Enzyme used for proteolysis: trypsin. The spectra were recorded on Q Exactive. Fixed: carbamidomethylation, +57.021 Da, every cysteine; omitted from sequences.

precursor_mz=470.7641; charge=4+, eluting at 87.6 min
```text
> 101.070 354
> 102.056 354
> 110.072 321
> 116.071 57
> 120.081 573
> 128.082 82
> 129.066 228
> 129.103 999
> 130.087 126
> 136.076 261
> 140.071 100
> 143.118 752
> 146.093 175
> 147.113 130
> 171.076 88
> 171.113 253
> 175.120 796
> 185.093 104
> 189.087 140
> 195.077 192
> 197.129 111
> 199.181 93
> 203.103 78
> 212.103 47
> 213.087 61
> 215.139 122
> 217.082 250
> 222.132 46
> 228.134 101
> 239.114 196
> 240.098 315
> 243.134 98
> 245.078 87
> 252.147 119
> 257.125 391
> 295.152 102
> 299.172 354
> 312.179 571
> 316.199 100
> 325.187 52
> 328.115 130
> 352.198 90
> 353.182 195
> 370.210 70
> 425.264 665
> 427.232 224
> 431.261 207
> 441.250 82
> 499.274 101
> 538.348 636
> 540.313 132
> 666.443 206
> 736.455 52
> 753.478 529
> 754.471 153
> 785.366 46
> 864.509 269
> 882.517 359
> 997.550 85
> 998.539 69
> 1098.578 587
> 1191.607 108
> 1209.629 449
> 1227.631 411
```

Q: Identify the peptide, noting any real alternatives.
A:
1. AVQQLLETDESKLIHR, near certain, 99%

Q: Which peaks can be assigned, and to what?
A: 175.120 [y1] | 143.118 [a2] | 425.264 [y3] | 538.348 [y4] | 312.179 [y2] | 753.478 [y6] | 1209.629 [y10-H2O] | 1227.631 [y10] | 257.125 [int QQ] | 882.517 [y7] | 299.172 [b3] | 101.070 [Imm-Q] | 102.056 [Imm-E] | 110.072 [Imm-H] | 864.509 [y7-H2O] | 171.113 [b2] | 217.082 [int TD] | 427.232 [b4] | 666.443 [y5] | 189.087 [int TD-CO] | 540.313 [b5] | 215.139 [int LE-CO] | 295.152 [y2-NH3] | 228.134 [int VQ] | 499.274 [y8++] | 243.134 [int LE] | 245.078 [int DE] | 997.550 [y8] | 370.210 [int QQL] | 736.455 [y6-NH3]

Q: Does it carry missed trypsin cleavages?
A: Yes, 1; the enzyme did not cut after K12.